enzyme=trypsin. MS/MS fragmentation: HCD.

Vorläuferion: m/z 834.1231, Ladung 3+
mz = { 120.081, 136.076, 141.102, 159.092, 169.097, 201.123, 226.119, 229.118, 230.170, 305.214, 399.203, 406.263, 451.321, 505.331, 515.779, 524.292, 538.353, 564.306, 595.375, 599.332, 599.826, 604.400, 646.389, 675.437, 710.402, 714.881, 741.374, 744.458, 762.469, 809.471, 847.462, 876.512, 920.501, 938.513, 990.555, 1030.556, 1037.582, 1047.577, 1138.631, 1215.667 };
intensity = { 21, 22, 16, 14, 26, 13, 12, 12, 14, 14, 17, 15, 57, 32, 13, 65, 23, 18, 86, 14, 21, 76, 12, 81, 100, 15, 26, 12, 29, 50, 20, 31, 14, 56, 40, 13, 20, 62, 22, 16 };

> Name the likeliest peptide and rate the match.
  [TMTpro]-TVVASNNGPAFTVEVDGSK[TMTpro] - 99%

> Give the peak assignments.
120.081 → imm. F
141.102 → int PA-28
169.097 → int PA
201.123 → int TV
226.119 → int GPA
229.118 → int VE
305.214 → tag ion
406.263 → b1
451.321 → y1
505.331 → b2
538.353 → y2
595.375 → y3
604.400 → b3
675.437 → b4
710.402 → y4
744.458 → b5-18
762.469 → b5
809.471 → y5
876.512 → b6
920.501 → y6-18
938.513 → y6
990.555 → b7
1030.556 → b8-17
1037.582 → y7
1047.577 → b8
1138.631 → y8
1215.667 → b10

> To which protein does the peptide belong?
Propionyl-CoA carboxylase alpha chain, mitochondrial (Pcca, Q91ZA3), residues 567 to 585.

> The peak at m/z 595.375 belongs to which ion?
m/z 595.375 = y3; the last 3 residues (GSK), charge 1+.